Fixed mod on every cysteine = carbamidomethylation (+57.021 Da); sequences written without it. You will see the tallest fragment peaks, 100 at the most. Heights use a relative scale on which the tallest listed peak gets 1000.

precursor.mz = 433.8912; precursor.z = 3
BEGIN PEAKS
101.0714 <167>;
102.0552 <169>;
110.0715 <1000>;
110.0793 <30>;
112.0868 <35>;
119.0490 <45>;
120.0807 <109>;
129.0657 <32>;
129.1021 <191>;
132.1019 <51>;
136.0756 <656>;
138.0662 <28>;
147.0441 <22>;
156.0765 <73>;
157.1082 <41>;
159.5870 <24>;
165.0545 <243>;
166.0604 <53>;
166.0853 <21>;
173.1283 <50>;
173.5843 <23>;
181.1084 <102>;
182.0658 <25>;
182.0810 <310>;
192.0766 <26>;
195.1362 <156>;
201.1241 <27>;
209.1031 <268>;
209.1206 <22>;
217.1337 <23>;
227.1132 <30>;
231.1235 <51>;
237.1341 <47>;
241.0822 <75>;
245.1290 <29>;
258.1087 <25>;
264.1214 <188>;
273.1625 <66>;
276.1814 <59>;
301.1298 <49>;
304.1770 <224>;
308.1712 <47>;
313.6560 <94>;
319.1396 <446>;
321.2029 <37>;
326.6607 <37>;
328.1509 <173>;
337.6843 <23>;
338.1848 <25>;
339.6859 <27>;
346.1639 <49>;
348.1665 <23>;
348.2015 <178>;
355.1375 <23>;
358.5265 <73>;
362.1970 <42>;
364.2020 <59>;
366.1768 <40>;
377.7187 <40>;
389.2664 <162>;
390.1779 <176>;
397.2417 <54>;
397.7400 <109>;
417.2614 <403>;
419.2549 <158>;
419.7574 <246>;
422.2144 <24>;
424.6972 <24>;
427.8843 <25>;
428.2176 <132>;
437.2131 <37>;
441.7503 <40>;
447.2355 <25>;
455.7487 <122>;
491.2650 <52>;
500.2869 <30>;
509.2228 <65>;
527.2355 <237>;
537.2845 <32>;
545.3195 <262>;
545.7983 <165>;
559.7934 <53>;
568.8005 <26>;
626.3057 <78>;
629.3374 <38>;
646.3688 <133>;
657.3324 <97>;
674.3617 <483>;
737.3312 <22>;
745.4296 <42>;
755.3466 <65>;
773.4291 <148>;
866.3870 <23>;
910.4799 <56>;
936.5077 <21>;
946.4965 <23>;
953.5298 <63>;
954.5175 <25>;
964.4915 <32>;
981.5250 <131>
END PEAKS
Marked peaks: 182.0810 y1 | 319.1396 y2 | 390.1779 y3 | 527.2355 y4 | 264.1214 y4(2+) | 626.3057 y5 | 313.6560 y5(2+) | 755.3466 y6 | 304.1770 b2 | 417.2614 b3 | 545.3195 b4 | 273.1625 b4(2+) | 674.3617 b5 | 337.6843 b5(2+) | 773.4291 b6 | 910.4799 b7 | 455.7487 b7(2+) | 981.5250 b8 | 491.2650 b8(2+) | 559.7934 b9(2+) | 301.1298 y2-18 | 509.2228 y4-18 | 737.3312 y6-18 | 657.3324 b5-17 | 447.2355 b7-17(2+) | 964.4915 b8-17 | 276.1814 a2 | 389.2664 a3 | 646.3688 a5 | 745.4296 a6 | 953.5298 a8 | 427.8843 p-18(3+) | 428.2176 p-17(3+) | 181.1084 int HA-28 | 209.1031 int HA | 237.1341 int VH | 258.1087 int QE | 308.1712 int VHA | 346.1639 int HAH | 348.1665 int EVH-18 | 366.1768 int EVH | 437.2131 int EVHA | 101.0714 imm(Q) | 102.0552 imm(E) | 110.0715 imm(H) | 112.0868 imm(R-17) | 120.0807 imm(F) | 136.0756 imm(Y)
Interpretation: RFIQEVHAHY
Confidence: 0.99
Runners-up: none found
Modified residues: none | Elemental formula: C60H86N18O15 | Matched intensity: 70% | Bond coverage: 8 of 9 | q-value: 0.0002 | From protein: Tyrosine-protein phosphatase non-receptor type 23 (PTPN23, Q9H3S7) | Species: Homo sapiens

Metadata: The sample analysed here came from Homo sapiens. Recorded for this sample: material: prefrontal cortex, sarkosyl-insoluble filament extract; clinical group: FTLD-TDP type C; extract: sarkosyl-insoluble, chymotrypsin digest; fraction: 3. Proteolytic enzyme: chymotrypsin. Setup: Q Exactive Plus, HCD.